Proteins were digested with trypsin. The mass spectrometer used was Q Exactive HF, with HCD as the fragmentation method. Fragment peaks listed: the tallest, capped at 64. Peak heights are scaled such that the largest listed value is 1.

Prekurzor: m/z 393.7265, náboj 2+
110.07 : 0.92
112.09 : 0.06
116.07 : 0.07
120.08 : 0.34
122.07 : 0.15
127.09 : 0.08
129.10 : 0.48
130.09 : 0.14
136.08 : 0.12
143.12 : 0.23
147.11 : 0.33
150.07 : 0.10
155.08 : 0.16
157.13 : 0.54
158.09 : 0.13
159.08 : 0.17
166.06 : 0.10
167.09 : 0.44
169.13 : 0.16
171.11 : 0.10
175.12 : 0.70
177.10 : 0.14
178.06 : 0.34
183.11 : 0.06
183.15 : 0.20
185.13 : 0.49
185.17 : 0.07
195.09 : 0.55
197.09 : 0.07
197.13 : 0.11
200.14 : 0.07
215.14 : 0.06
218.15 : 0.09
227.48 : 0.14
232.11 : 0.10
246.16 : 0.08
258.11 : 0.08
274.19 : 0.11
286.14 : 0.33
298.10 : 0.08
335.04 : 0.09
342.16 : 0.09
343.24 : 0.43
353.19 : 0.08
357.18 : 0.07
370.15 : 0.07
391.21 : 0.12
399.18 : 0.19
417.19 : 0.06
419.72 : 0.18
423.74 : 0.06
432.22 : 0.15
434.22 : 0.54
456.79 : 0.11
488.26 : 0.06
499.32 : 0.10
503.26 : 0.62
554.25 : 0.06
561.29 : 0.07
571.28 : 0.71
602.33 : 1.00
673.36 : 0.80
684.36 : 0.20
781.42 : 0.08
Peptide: IAVAE[+57.0215]AR
Probability: 90%
Other possibilities: none in contention
Mods: carbamidomethylation on E5 | Theoretical neutral mass: 785.4396 Da | Share of listed intensity explained: 32% | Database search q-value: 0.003 | Neutral mass: 785.438 Da | Order not fixed by the main ion series: none
Peak assignments: 112.09 -> imm(R-NH3), 157.13 -> a2, 158.09 -> y1-NH3, 175.12 -> y1, 185.13 -> b2, 246.16 -> y2, 357.18 -> VAE[+57.0215] internal, 432.22 -> y3, 503.26 -> y4, 602.33 -> y5, 673.36 -> y6